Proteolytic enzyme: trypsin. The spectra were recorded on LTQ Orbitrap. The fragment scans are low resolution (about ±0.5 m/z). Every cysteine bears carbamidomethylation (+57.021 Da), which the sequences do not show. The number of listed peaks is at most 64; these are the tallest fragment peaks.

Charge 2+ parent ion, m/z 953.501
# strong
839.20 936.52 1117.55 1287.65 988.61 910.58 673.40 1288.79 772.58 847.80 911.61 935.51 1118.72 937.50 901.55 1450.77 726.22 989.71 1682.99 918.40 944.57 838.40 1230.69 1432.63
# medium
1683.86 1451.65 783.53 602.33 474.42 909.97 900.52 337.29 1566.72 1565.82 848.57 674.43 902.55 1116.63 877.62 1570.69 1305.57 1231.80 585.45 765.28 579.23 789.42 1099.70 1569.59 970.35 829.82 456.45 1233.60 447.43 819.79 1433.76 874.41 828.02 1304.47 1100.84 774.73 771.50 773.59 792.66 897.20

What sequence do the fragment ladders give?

With a charge of 2+, the precursor at m/z 953.501 amounts to 1904.987 Da as a neutral molecule.

y series, C-terminal residue first, counted from water plus a proton (19.018):
y? 337.29: +318.27 = a stretch that the mass alone does not identify
y? 474.42: +137.13 = H
y? 673.40: +198.98 = possibly A + K/Q (order not shown)
y? 772.58: +99.18 = V
y? 901.55: +128.97 = E
y? 988.61: +87.06 = S
y? 1117.55: +128.94 = E
y? 1230.69: +113.14 = L/I
y? 1287.65: +56.96 = G
y? 1450.77: +163.12 = Y
y? 1565.82: +115.05 = D
The gap from the last y ion to the whole peptide (MH+) is 340.17, which corresponds to a stretch that the mass alone does not identify

b series (read from the N-terminus; start 1.007, a proton):
b? 789.42: +788.41 = a stretch that the mass alone does not identify
b? 918.40: +128.98 = E
b? 1233.60: +315.20 = possibly E + W (order not shown)
b? 1304.47: +70.87 = A
b? 1432.63: +128.16 = K/Q
b? 1569.59: +136.96 = H
b? 1682.99: +113.40 = L/I
Last b -> MH+ - H2O (whole peptide): 204.99 = a stretch that the mass alone does not identify

What the steps support is [340.17 Da]DYGLESEVA(K/Q)HL[204.99 Da]; they leave the rest open. Read L as L or I.

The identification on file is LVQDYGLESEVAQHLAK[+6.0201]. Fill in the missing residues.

340.17: LVQ, 340.211 by calculation
204.99: AK[+6.0201], 205.152 by calculation
Whole peptide: calculated 1904.994 Da, measured 1904.987.

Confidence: near certain, 99%
Annotation:
m/z 337.29: y3
m/z 456.45: b4 or y4-H2O
m/z 474.42: y4
m/z 585.45: y5-NH3
m/z 602.33: y5 or b5-NH3
m/z 673.40: y6
m/z 674.43: y6 isotope
m/z 726.22: y13++
m/z 771.50: b7-H2O
m/z 772.58: y7
m/z 773.59: y7 isotope
m/z 783.53: y14++
m/z 789.42: b7
m/z 847.80: y15++
m/z 877.62: b16++
m/z 897.20: y16++
m/z 900.52: b8-H2O
m/z 901.55: y8
m/z 902.55: y8 isotope
m/z 918.40: b8
m/z 944.57: precursor-H2O++
m/z 988.61: y9
m/z 989.71: y9 isotope
m/z 1116.63: b10-H2O
m/z 1117.55: y10
m/z 1118.72: y10 isotope
m/z 1230.69: y11
m/z 1231.80: y11 isotope
m/z 1233.60: b11
m/z 1287.65: y12
m/z 1288.79: y12 isotope
m/z 1304.47: b12
m/z 1432.63: b13
m/z 1433.76: b13 isotope
m/z 1450.77: y13
m/z 1451.65: y13 isotope
m/z 1565.82: y14
m/z 1566.72: y14 isotope
m/z 1569.59: b14
m/z 1682.99: b15
m/z 1683.86: b15 isotope